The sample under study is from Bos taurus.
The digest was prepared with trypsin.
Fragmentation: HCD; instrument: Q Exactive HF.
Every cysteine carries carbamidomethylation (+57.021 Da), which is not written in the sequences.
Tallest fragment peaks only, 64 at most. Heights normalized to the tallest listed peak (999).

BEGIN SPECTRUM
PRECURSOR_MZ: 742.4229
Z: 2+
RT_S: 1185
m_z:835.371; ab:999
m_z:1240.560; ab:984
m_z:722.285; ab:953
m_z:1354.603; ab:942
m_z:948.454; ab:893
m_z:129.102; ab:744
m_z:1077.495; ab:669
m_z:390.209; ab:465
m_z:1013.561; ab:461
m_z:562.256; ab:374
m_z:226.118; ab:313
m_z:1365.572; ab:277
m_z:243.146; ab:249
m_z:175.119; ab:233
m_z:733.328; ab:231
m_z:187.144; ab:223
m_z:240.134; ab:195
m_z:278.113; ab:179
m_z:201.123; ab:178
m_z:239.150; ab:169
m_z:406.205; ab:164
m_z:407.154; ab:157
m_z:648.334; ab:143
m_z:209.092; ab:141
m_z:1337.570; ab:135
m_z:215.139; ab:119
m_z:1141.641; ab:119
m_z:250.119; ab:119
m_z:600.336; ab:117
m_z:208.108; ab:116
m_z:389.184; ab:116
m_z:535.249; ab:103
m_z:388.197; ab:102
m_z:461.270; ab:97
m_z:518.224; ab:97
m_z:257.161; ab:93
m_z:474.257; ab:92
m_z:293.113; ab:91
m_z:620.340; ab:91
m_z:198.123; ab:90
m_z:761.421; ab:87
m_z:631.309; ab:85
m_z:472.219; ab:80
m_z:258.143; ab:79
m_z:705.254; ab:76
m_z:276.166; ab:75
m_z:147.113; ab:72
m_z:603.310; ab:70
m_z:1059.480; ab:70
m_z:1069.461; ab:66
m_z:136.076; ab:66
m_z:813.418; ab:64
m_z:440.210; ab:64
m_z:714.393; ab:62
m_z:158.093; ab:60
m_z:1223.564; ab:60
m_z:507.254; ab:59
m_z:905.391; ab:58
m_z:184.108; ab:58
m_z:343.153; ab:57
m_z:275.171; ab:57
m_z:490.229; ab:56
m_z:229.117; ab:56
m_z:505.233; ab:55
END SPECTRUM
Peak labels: {"y1": 147.113, "y2": 275.171, "y4": 461.270, "y9": 1013.561, "b2": 215.139, "y1-H2O": 129.102, "y2-H2O": 257.161, "y2-NH3": 258.143, "a2": 187.144}
Interpretation: TLQKPENVISVQK
Match probability: 90%
Formula: C65H114N18O21 | Share of listed intensity explained: 14% | Backbone bonds with an ion: 5 of 12 | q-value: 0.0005 | Stretches of unproven order: T1-L2, Q3-K4, P5-I9, S10-V11
Another precursor seems to contribute: KNYELLCGDNTR, charge 2, m/z 741.85; its peaks: y1 175.119, b2 243.146, y2 276.166, y3 390.209, b3 406.205, y4 505.233, b4 535.249, y5 562.256, b5 648.334, y6 722.285, b6 761.421, y7 835.371, y8 948.454, y9 1077.495, y10 1240.560, y11 1354.603